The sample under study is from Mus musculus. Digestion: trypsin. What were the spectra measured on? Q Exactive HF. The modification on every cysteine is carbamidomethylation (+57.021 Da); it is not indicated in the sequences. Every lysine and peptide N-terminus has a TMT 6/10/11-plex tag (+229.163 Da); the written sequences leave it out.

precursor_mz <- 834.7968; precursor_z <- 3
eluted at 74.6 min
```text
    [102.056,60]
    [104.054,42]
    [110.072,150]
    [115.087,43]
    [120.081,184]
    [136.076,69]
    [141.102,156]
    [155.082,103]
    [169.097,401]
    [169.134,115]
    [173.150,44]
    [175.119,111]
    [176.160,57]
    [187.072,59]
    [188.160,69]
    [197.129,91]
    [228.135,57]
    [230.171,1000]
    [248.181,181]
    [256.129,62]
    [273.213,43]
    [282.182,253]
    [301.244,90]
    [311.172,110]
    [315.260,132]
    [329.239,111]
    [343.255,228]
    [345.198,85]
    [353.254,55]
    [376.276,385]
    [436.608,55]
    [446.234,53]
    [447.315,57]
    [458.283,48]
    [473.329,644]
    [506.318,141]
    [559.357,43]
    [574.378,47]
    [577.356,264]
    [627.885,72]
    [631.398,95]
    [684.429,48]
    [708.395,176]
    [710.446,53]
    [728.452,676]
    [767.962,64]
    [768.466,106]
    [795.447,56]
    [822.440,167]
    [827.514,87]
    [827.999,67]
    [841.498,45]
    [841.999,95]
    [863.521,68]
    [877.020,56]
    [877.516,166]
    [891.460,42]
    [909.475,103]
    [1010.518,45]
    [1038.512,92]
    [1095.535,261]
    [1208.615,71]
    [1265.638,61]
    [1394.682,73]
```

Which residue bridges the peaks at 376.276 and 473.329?
The match is proline (P): gap 97.053, residue mass 97.053.

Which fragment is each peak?
y1 376.28; y2 473.33; y3 574.38; y4 631.40; y5 728.45; y6 827.51; b1 343.26; b2 506.32; b3 577.36; b4 708.40; b5 822.44; b6 909.48; b7 1038.51; b8 1095.54; b9 1208.62; b10 1265.64; b11 1394.68; y5-H2O 710.45; b6-H2O 891.46; a1 315.26; a7 1010.52; int(PA-CO) 141.10; int(PG) 155.08; int(PA) 169.10; int(VP-CO) 169.13; int(EG) 187.07; int(VP) 197.13; int(GLG) 228.14; int(PGT) 256.13; int(PAL) 282.18; immonium E 102.06; immonium M 104.05; immonium Y 136.08; intact tag 230.17

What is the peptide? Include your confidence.
IYAMNSEGLGEPALVPGTPK
P(correct): 0.99